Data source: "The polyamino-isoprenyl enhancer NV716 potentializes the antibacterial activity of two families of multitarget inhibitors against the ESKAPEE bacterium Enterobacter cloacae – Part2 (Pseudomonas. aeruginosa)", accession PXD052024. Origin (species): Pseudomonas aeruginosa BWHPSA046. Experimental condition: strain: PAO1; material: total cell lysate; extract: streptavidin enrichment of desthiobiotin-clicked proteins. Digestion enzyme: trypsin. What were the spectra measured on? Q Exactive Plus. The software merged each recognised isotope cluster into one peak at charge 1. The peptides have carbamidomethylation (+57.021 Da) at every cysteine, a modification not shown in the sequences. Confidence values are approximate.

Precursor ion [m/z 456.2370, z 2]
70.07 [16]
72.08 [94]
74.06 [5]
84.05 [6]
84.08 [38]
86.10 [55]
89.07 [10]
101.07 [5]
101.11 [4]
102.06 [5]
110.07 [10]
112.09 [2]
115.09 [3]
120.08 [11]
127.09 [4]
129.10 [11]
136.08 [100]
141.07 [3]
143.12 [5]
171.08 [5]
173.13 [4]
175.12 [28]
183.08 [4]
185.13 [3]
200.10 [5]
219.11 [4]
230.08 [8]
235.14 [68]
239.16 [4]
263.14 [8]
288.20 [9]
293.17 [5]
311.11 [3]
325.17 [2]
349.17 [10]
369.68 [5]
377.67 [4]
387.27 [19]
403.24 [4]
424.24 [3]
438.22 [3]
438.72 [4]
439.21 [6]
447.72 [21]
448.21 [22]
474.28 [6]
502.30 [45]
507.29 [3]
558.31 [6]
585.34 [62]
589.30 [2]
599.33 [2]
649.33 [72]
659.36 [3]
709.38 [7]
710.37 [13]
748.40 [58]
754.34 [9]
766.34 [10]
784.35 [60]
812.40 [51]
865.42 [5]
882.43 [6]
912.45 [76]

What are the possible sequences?
VYM[Oxidation]DVLR
Match confidence: 99%

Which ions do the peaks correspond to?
{"72.08": "imm. V", "86.10": "imm. L/I", "112.09": "imm. R-17", "136.08": "imm. Y", "175.12": "y1", "235.14": "a2", "263.14": "b2", "288.20": "y2", "293.17": "y5-64^2+", "311.11": "int YM[Oxidation]", "325.17": "y5^2+", "387.27": "y3", "424.24": "parent-64^2+", "447.72": "parent-17^2+", "502.30": "y4", "585.34": "y5-64", "649.33": "y5", "748.40": "y6-64", "812.40": "y6"}

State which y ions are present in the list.
y1, y2, y3, y4, y5 and y6.